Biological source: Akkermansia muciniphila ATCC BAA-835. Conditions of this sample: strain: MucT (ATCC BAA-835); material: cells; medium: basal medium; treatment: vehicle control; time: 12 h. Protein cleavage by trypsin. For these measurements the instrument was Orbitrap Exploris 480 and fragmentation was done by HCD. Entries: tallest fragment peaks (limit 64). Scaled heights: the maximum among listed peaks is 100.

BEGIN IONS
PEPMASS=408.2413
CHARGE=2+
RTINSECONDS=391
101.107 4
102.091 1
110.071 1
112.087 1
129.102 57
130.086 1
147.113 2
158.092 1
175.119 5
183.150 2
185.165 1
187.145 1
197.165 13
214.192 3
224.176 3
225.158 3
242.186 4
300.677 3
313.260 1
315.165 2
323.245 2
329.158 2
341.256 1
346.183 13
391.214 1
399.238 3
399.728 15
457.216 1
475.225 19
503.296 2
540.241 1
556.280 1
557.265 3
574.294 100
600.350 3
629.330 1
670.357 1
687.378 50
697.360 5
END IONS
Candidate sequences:
1) KIVEGNR, 99%
Chemical formula: C34H62N12O11 | Calculated monoisotopic mass: 814.4661 Da | Bond coverage: 5 of 6 | Taxon: Akkermansia muciniphila | Neutral mass: 814.468 Da
Interpreted peaks:
ion	m/z
y_5	574.294
y_6	687.378
y_4	475.225
precursor-NH3^2	399.728
y_3	346.183
y_1	175.119
a_1	101.107
b_2	242.186
b_2-NH3	225.158
y_5-NH3	557.265
b_2-H2O	224.176
precursor-H2O^2	399.238
a_2	214.192
y_3-NH3	329.158
b_3-H2O	323.245
a_3	313.260
b_3	341.256
y_4-H2O	457.216
imm(R-NH3)	112.087
y_5-H2O	556.280
y_1-NH3	158.092
y_6-NH3	670.357